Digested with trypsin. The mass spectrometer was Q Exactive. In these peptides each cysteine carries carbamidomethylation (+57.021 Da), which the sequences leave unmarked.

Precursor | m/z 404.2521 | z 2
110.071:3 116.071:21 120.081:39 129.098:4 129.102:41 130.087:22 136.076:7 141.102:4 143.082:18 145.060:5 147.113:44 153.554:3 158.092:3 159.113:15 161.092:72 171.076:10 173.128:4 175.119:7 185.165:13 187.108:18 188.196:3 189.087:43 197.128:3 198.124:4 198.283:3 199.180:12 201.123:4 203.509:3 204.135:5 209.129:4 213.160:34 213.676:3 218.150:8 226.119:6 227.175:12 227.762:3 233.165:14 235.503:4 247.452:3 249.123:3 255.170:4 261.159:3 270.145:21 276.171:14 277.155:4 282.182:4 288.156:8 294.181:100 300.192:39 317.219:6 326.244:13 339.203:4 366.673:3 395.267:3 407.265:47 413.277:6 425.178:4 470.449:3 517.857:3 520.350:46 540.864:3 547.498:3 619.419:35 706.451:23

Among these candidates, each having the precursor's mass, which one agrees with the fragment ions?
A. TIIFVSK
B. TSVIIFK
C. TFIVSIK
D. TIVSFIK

B fits best.

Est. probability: 0.99
Assigned peaks: imm F at 120.081, y1-H2O at 129.102, y1-NH3 at 130.087, y1 at 147.113, int SV-CO at 159.113, a2 at 161.092, b2-H2O at 171.076, int VI-CO at 185.165, int SV at 187.108, b2 at 189.087, int II-CO at 199.180, int VI at 213.160, int II at 227.175, int IF-CO at 233.165, int IF at 261.159, b3-H2O at 270.145, y2-H2O at 276.171, y2-NH3 at 277.155, int SVI-H2O at 282.182, b3 at 288.156, y2 at 294.181, int SVI at 300.192, int VII at 326.244, y3 at 407.265, int SVII at 413.277, y4 at 520.350, y5 at 619.419, y6 at 706.451